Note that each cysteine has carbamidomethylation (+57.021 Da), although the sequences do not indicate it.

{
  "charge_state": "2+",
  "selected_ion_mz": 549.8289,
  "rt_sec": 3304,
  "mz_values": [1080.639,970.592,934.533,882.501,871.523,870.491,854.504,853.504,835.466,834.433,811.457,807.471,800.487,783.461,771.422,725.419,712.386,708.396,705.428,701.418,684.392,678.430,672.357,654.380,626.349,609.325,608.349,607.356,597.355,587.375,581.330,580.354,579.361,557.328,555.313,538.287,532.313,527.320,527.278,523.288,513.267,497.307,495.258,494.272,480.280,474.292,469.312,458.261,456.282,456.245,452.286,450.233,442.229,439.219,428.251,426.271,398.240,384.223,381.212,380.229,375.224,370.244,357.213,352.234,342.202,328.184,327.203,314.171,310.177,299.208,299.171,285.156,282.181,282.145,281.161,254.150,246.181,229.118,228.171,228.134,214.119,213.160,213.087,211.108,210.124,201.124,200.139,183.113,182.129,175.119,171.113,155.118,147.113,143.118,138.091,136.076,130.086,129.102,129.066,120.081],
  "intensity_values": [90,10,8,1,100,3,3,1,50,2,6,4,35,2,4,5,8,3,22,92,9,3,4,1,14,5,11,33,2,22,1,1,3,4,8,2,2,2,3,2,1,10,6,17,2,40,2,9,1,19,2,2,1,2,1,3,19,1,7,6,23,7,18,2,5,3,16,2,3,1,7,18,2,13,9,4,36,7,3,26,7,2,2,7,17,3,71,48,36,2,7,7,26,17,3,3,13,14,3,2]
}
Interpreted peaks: y_1 (147.113); y_2 (246.181); y_3 (375.224); y_4 (474.292); y_5 (587.375); y_6 (701.418); y_7 (800.487); y_8 (871.523); y_9 (970.592); b_2 (228.134); b_3 (299.171); b_4 (398.240); y_1-H2O (129.102); y_1-NH3 (130.086); y_2-H2O (228.171); y_3-H2O (357.213); y_4-H2O (456.282); y_6-NH3 (684.392); y_7-NH3 (783.461); y_8-NH3 (854.504); b_2-H2O (210.124); b_2-NH3 (211.108); b_3-H2O (281.161); b_3-NH3 (282.145); b_4-H2O (380.229); b_4-NH3 (381.212); b_5-H2O (494.272); b_5-NH3 (495.258); b_6-H2O (607.356); b_8-H2O (835.466); b_9-H2O (934.533); a_2 (200.139); a_4 (370.244); VA-CO internal (143.118); VA internal (171.113); VE-CO internal (201.124); IV internal (213.160); VN internal (214.119); VE internal (229.118); AVN internal (285.156); VEV-H2O internal (310.177); VNI internal (327.203); VEV internal (328.184); IVE internal (342.202); VAVN internal (384.223); VNIV internal (426.271); NIVE internal (456.245)
Sequence: QVAVNIVEVK
How sure: near certain
Calculated mass: 1097.6445 Da | Cleavages seen: 9 of 9 | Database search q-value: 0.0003 | Residues whose order the peaks leave open: none

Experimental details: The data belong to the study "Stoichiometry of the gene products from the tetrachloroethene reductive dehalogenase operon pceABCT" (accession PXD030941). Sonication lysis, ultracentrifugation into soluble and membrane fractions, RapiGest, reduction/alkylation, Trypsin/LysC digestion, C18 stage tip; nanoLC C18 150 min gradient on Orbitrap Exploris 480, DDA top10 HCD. Digestion enzyme: trypsin. What were the spectra measured on? Orbitrap Exploris 480.